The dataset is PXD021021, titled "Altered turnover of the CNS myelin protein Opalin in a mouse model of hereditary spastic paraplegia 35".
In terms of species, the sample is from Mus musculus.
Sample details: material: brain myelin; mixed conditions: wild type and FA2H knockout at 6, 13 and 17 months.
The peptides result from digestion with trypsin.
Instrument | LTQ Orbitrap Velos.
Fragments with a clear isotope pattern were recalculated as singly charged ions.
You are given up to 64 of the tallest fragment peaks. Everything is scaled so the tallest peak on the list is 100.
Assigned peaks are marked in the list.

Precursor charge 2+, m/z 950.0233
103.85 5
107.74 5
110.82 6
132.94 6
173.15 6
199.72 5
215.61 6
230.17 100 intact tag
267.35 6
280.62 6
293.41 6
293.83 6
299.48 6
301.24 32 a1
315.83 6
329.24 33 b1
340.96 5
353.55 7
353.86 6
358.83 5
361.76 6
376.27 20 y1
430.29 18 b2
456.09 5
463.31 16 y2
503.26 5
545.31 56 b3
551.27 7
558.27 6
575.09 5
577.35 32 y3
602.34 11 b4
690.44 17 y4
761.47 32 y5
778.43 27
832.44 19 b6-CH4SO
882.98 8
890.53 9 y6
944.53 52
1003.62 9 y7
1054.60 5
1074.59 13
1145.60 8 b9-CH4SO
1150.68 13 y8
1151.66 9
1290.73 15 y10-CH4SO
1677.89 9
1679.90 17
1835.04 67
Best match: [TMT6plex]-VTDGM[Oxidation]FLEALNSK[TMT6plex] (90%)
PTMs: a TMT 6/10/11-plex tag on the N-terminus, oxidation on M5 and a TMT 6/10/11-plex tag on K13 | Elemental formula: C78[13C]8H141N17[15N]2O26S | Precursor mass error: +5.0 ppm | Matched intensity: 57% | Backbone bonds with an ion: 12 of 12 | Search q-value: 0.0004 | Residues whose order the peaks leave open: none